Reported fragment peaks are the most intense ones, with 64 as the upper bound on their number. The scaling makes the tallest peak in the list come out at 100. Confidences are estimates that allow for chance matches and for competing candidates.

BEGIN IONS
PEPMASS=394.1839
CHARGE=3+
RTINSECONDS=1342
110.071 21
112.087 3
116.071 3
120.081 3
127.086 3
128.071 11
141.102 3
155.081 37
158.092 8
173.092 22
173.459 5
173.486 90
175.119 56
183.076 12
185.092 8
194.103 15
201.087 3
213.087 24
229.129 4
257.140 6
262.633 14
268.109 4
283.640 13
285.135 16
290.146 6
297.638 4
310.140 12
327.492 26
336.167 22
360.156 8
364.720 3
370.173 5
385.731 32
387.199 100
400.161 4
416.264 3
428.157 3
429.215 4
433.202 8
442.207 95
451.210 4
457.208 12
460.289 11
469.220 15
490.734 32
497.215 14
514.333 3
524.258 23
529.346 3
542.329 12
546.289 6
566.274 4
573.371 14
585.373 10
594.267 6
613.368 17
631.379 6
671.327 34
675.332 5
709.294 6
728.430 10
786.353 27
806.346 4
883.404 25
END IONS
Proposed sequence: EAPPDFHPDR
Est. probability: 99%
Mods: none
Theoretical neutral mass: 1179.5309 Da
Matched intensity: 66%
Order not fixed by the main ion series: E1-A2
Fragment annotation:
immonium H	110.07
immonium R-NH3	112.09
immonium F	120.08
y1-NH3	158.09
a2	173.09
y1	175.12
b2-H2O	183.08
int PD-CO	185.09
y3++	194.10
b2	201.09
int PD	213.09
int FH-CO	257.14
y4++	262.63
int FH	285.14
y2	290.15
int PPD	310.14
y8+++	327.49
y5++	336.17
int PDF	360.16
y3-NH3	370.17
y3	387.20
int DFH	400.16
y7-H2O++	433.20
y7++	442.21
int PPDF	457.21
y8++	490.73
int PDFH	497.22
y4	524.26
int PPDFH	594.27
y5	671.33
int PDFHPD	709.29
y6	786.35
y7	883.40

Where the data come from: Taxon: Sus scrofa. The proteins underwent trypsin digestion. The spectra were recorded on Orbitrap Fusion.